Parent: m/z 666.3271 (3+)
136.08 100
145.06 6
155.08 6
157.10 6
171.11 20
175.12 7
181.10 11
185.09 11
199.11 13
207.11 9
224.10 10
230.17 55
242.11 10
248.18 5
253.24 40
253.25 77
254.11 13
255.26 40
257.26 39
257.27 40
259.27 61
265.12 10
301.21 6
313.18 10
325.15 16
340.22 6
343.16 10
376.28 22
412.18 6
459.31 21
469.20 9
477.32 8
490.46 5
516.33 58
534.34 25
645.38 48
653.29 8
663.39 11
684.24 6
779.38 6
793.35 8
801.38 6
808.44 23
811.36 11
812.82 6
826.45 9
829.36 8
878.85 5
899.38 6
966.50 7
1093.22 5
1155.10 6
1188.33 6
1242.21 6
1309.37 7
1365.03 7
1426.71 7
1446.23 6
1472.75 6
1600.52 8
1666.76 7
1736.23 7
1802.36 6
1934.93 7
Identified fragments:
Imm-Y: 136.08
b2: 145.06
b3-18: 224.10
cleaved tag: 230.17
b3: 242.11
b4-18: 325.15
b4: 343.16
y1: 376.28
y2-18: 459.31
y2: 477.32
y3-18: 516.33
y3: 534.34
y4-18: 645.38
b8-18: 653.29
y4: 663.39
y14^2+: 779.38
a10: 801.38
y5-18: 808.44
b10-18: 811.36
y5: 826.45
b10: 829.36
y7-18: 966.50
Peptide: SGPTPSSGTGPSSAYEGTK[TMT6plex], 99%
Mods: a TMT 6/10/11-plex tag on K19; Formula: C81[13C]4H134N21[15N]O33; Precursor error: +0.3 ppm; Matched intensity: 45%; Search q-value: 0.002; Source protein: Uncharacterized protein (MGAL_10B055870, A0A8B6DHB0); Organism: Mytilus galloprovincialis

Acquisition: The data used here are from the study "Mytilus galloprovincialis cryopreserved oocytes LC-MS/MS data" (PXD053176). Biological source: Mytilus galloprovincialis. Sample details: material: oocytes; multiplexed conditions: seawater control, DMSO 1.5 M, ethylene glycol 1.5 M, each cryoprotectant with flash freezing or monitored slow freezing; fraction: 2. The digestion used trypsin. Instrument for these spectra: LTQ Orbitrap Elite.